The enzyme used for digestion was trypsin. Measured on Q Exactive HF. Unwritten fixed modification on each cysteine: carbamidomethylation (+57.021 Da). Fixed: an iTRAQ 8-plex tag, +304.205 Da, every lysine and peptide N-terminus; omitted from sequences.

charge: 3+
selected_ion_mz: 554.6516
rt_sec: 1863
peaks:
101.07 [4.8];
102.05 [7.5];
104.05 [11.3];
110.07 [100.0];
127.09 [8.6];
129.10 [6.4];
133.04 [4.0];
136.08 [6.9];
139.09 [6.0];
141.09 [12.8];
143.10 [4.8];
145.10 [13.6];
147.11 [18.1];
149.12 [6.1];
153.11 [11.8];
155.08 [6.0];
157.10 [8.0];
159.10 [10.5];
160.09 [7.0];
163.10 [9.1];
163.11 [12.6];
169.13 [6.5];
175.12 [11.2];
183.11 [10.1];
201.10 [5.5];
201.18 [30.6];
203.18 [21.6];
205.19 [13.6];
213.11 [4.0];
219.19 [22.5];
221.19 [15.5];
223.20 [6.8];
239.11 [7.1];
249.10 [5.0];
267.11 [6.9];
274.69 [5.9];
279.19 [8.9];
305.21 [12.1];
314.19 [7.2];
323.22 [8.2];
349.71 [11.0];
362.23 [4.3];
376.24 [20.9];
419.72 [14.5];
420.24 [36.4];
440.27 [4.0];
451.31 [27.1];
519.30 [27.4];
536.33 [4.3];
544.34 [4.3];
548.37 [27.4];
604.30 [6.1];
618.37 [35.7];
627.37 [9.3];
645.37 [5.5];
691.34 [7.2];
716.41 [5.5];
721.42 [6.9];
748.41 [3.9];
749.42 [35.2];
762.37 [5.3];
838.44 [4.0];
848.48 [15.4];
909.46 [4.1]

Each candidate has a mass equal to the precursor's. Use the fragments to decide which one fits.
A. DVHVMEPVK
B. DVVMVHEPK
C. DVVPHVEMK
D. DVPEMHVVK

DVVMVHEPK, labeled B. Matched b and y fragment ions: 3 for A, 8 for B, 4 for C and 3 for D.

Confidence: 0.99
Fragment matches:
immonium H: 110.07
b1: 420.24
b3: 618.37
b4: 749.42
b2: 519.30
y2: 548.37
y1: 451.31
b5: 848.48
tag ion: 305.21
immonium M: 104.05
immonium E: 102.05
y2^2: 274.69